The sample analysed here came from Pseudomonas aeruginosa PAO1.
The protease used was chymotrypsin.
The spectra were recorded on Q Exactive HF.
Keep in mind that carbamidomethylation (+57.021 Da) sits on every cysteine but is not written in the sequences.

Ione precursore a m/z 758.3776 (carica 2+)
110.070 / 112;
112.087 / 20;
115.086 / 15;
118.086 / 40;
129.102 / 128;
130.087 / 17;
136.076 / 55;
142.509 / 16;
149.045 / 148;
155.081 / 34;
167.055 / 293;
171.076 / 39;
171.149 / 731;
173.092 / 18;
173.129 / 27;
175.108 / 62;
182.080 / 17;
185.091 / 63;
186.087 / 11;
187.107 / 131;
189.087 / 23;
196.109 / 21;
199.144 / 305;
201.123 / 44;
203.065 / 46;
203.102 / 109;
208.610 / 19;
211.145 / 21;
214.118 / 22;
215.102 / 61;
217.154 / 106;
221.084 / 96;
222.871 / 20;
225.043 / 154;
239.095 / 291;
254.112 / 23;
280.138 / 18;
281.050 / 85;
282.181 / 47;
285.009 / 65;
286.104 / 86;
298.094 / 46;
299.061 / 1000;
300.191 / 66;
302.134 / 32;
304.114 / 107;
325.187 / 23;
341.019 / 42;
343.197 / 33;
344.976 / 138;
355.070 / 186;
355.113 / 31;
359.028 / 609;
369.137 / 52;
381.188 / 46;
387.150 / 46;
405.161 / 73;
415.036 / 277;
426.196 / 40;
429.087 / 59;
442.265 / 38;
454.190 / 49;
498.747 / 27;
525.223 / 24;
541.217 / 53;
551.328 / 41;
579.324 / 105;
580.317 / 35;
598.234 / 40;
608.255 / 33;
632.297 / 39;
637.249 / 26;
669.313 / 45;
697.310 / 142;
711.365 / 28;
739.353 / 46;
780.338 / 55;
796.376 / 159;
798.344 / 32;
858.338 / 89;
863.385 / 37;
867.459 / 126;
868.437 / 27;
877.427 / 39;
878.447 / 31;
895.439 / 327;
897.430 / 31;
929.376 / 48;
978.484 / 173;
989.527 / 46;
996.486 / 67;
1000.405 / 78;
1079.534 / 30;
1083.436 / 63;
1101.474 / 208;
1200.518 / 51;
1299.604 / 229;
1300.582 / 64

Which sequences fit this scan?
VVTAAHCGVTTSDVV
Probability: 0.99

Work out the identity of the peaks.
| m/z | ion |
|---|---|
| 118.086 | y1 |
| 217.154 | y2 |
| 199.144 | b2 |
| 300.191 | b3 |
| 442.265 | b5 |
| 579.324 | b6 |
| 739.353 | b7 |
| 796.376 | b8 |
| 895.439 | b9 |
| 996.486 | b10 |
| 498.747 | b10++ |
| 1299.604 | b13 |
| 282.181 | b3-H2O |
| 877.427 | b9-H2O |
| 978.484 | b10-H2O |
| 1079.534 | b11-H2O |
| 171.149 | a2 |
| 551.328 | a6 |
| 280.138 | int. AAH |
| 286.104 | int. TSD-H2O |
| 302.134 | int. SDV |
| 304.114 | int. TSD |
| 343.197 | int. VTAA |
| 381.188 | int. TAAH |
| 405.161 | int. TTSD |
| 110.070 | immonium H |

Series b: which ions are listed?
b2, b3, b5, b6, b7, b8, b9, b10 and b13.